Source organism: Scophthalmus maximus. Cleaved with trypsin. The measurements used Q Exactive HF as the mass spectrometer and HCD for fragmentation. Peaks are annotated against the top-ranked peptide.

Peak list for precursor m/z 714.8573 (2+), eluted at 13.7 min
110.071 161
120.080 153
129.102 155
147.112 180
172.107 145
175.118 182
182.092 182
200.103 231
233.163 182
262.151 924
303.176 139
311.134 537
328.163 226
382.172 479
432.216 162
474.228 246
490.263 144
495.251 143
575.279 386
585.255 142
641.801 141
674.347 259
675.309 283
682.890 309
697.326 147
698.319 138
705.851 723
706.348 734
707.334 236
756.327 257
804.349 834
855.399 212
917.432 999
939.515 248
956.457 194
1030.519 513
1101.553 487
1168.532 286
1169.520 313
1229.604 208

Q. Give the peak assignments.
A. 175.118 = y1 +R, 303.176 = y2 +Q, 432.216 = y3 +E, 675.309 = y5 +QD, 804.349 = y6 +E, 917.432 = y7 +L, 1030.519 = y8 +L, 1101.553 = y9 +A, 1229.604 = y10 +Q, 200.103 = b2 +QA, 328.163 = b3 +Q, 182.092 = b2-H2O, 311.134 = b3-NH3, 382.172 = b4-NH3, 495.251 = b5-NH3, 172.107 = a2, 705.851 = p-H2O²⁺, 706.348 = p-NH3²⁺

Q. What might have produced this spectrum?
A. QAQALLEQDEQR
Confidence: 99%